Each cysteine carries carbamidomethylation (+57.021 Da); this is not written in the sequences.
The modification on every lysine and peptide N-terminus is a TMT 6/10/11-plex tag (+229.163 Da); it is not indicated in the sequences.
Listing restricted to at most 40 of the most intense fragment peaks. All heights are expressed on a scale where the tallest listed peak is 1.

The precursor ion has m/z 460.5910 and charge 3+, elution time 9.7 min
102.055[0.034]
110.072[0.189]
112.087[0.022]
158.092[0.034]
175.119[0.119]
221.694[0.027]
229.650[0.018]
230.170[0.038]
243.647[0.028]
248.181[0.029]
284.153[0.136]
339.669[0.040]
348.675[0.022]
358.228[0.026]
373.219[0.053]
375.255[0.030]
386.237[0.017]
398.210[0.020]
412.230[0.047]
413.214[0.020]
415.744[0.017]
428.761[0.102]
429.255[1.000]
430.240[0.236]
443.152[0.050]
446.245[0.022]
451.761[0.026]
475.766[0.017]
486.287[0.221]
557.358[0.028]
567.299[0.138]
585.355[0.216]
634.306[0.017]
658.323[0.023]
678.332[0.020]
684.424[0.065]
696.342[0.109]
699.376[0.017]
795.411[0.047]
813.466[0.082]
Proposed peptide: AGQVVEHGPTR, probability 99%
Explained intensity: 58%
Neutral mass: 1378.751 Da
Order not fixed by the main ion series: A1-G2, P9-T10
Labelled peaks:
mz,ion
430.240,y4
486.287,b3
585.355,b4
110.072,immonium H
567.299,y5
284.153,y5^2+
175.119,y1
696.342,y6
813.466,b6
684.424,b5
373.219,y3
412.230,y4-H2O
795.411,y7
339.669,y6-H2O^2+
230.170,cleaved tag
102.055,immonium E
158.092,y1-NH3
557.358,a4
358.228,b2
112.087,immonium R-NH3
348.675,y6^2+
678.332,y6-H2O
413.214,y4-NH3
398.210,y7^2+
475.766,b7^2+

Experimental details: Sampled organism(s): Oceanidesulfovibrio marinus. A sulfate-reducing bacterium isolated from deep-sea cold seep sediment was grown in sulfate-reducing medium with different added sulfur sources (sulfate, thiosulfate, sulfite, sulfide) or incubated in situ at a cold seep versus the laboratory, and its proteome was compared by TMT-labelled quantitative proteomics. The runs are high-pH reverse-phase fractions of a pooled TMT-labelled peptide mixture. Sample details: run type: fraction series; strain: CS1; material: cells. The peptides result from digestion with trypsin. Fragmentation was carried out by HCD, with Q Exactive Plus as the instrument.